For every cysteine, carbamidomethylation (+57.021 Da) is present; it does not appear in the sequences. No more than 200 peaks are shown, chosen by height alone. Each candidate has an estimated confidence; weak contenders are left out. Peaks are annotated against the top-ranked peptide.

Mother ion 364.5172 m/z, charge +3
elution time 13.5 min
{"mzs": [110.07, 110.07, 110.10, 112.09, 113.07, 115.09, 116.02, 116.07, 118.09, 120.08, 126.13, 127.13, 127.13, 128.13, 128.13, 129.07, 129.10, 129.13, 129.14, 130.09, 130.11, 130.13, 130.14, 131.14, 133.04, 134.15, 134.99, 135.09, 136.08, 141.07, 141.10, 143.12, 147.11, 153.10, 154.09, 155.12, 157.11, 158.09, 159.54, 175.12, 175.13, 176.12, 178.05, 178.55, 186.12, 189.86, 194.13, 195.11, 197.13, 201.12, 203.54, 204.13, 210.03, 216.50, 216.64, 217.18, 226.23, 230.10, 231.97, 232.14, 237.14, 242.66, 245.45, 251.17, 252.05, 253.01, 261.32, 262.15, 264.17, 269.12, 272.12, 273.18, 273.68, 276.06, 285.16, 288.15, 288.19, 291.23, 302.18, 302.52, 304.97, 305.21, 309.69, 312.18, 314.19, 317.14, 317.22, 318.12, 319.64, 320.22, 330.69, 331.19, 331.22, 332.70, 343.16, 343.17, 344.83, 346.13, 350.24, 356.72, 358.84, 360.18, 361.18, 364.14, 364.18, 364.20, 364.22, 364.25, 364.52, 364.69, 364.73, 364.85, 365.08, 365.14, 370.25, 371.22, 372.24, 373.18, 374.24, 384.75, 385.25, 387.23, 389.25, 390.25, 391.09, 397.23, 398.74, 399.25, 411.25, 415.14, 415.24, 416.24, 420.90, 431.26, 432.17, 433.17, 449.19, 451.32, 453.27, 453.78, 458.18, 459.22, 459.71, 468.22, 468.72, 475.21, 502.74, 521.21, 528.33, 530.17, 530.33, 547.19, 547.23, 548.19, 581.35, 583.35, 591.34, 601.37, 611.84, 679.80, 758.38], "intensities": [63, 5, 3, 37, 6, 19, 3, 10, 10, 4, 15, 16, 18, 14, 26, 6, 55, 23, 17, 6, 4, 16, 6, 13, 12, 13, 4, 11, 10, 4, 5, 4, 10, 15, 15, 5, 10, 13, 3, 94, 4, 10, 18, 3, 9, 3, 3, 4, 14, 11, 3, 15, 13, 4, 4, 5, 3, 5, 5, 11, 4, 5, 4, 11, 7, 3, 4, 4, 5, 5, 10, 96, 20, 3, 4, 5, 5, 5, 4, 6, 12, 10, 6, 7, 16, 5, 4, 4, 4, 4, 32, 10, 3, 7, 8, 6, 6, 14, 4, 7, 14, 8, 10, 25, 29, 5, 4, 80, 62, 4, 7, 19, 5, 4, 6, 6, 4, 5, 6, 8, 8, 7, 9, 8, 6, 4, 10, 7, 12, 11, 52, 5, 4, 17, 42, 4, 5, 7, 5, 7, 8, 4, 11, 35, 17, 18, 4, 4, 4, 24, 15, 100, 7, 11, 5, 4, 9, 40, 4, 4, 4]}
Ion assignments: 175.12 -> y1 +R, 331.22 -> y2 +R, 216.64 -> y3^2+ +T, 273.18 -> y4^2+ +L, 330.69 -> y5^2+ +D, 468.22 -> y7^2+ +CD, 317.14 -> b2 +RC, 432.17 -> b3 +D, 547.19 -> b4 +D, 459.22 -> b7^2+ +LTR, 157.11 -> y1-H2O, 158.09 -> y1-NH3, 314.19 -> y2-NH3, 415.24 -> y3-NH3, 528.33 -> y4-NH3, 264.17 -> y4-H2O^2+, 758.38 -> y6-NH3, 459.71 -> y7-NH3^2+, 415.14 -> b3-NH3, 530.17 -> b4-NH3, 358.84 -> parent-NH3^3+, 364.52 -> parent^3+, 391.09 -> int CDD, 112.09 -> imm. R-NH3, 133.04 -> imm. C(cam), 176.12 -> y1 M+1, 273.68 -> y4^2+ M+1, 331.19 -> y5^2+ M+1, 364.85 -> parent^3+ M+1, 416.24 -> y3-NH3 M+1, 433.17 -> b3 M+1, 468.72 -> y7^2+ M+1, 548.19 -> b4 M+1
Best candidate: RCDDLTRR
Posterior probability: 99%
Lower-ranked matches: n/a
Modifications: only the fixed ones
Molecular formula: C41H74N18O15S
Mass error: -0.4 ppm
Matched intensity: 39%
Protein: Probable ATP-dependent RNA helicase DDX17 (Ddx17, Q501J6)
Protein positions: 351-358
Precursor neutral mass: 1090.530 Da
Probably co-isolated: KAVGGLGK, 2+, precursor 365.23. Ions: 147.11 -> y1, 204.13 -> y2, 317.22 -> y3, 374.24 -> y4, 431.26 -> y5, 530.33 -> y6, 601.37 -> y7

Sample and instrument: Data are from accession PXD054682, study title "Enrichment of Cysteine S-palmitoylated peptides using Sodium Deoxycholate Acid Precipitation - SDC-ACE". Species in the dataset: Acyrthosiphon pisum and Mus musculus. Experimental condition: material: tissue membrane protein fraction (pooled TMT mix of six tissues); tmt channels: kidney, heart, brain, liver, brown adipose tissue, white adipose tissue (2 replicates each), tissue mixture; extract: SDC-ACE enriched de-palmitoylated peptides; method: TMTpro labelling, high pH RP fractionation, Orbitrap Exploris 480, HCD; fraction: high pH fraction 03. The peptides come from proteins digested with trypsin. These are HCD spectra.